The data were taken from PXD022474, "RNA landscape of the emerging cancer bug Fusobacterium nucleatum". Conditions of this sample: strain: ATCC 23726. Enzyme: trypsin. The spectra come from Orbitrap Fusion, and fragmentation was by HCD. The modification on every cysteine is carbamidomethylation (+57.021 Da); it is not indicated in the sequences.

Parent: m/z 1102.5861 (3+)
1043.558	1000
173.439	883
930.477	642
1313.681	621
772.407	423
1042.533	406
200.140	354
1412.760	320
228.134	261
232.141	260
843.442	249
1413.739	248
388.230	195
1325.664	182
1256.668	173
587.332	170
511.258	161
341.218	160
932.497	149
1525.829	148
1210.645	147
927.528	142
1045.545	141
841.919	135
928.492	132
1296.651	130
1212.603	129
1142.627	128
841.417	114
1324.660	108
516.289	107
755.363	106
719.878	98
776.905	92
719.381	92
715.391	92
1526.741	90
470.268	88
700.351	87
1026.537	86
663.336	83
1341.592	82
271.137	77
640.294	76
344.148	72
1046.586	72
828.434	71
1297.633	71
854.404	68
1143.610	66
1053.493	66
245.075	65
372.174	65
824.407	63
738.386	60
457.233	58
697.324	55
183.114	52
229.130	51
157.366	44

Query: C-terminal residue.
Arginine (R).

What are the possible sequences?
#1 NILEETKVDPANIDEVIVGNVLSAGQAQGVGR (0.99)

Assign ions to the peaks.
200.140: a2; 228.134: b2; 232.141: y2; 245.075: internal DE; 341.218: b3; 372.174: internal LEE; 388.230: y4; 457.233: y10-17^2; 470.268: b4; 516.289: y5; 587.332: y6; 640.294: internal PANIDE; 700.351: b6; 715.391: y7; 719.381: b13^2; 719.878: b13^2 isotope; 772.407: y8; 776.905: b14^2; 828.434: b7; 841.417: b15^2; 841.919: b15^2 isotope; 843.442: y9; 927.528: b8; 930.477: y10; 1026.537: y11-17; 1042.533: b9; 1043.558: y11; 1142.627: y12; 1210.645: b11; 1256.668: y13; 1296.651: y14-17; 1313.681: y14; 1324.660: b12; 1412.760: y15; 1525.829: y16

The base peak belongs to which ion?
m/z 1043.558 is y11: the last 11 residues (LSAGQAQGVGR), charge 1+.

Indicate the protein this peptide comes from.
Acetyl-CoA C-acetyltransferase (atoB, D5RE94), residues 36 to 67.

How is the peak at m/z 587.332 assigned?
Peak m/z 587.332 -> y6: the last 6 residues (AQGVGR), charge 1+.

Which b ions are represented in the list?
b2, b3, b4, b6, b7, b8, b9, b11, b12, b13, b14 and b15.